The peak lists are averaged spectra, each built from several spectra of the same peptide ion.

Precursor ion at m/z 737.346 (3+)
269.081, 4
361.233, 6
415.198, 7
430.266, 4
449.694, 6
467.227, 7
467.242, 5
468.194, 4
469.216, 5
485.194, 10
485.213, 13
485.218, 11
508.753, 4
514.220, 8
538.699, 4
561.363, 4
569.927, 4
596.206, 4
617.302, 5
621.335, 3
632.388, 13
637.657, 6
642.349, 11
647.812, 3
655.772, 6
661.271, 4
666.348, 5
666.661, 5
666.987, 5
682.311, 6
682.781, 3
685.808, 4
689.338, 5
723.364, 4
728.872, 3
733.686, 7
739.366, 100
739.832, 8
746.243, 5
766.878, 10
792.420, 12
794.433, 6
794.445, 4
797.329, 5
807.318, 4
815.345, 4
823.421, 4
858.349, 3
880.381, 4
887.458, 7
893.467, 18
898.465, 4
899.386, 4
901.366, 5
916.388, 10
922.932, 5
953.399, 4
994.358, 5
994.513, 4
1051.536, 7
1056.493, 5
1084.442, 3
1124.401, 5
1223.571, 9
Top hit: QVAN[Deamidated]ATNDTAGDGTTC[Carbamidomethyl]ATVLTK (likely, 65%); alternatively Q[Deamidated]VANATNDTAGDGTTC[Carbamidomethyl]ATVLTK (unlikely, 30%)
The fragments leave the site open.
Fragment annotation, taking the likeliest candidate: 467.227 [b5-H2O] | 561.363 [y5] | 632.388 [y6] | 647.812 [y13++] | 682.311 [b7-H2O] | 689.338 [y14-H2O++] | 792.420 [y7] | 797.329 [b8-H2O] | 815.345 [b8] | 893.467 [y8] | 916.388 [b9] | 994.513 [y9] | 1051.536 [y10] | 1223.571 [y12]

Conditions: The sample comes from Zea mays. Acquired with CID fragmentation.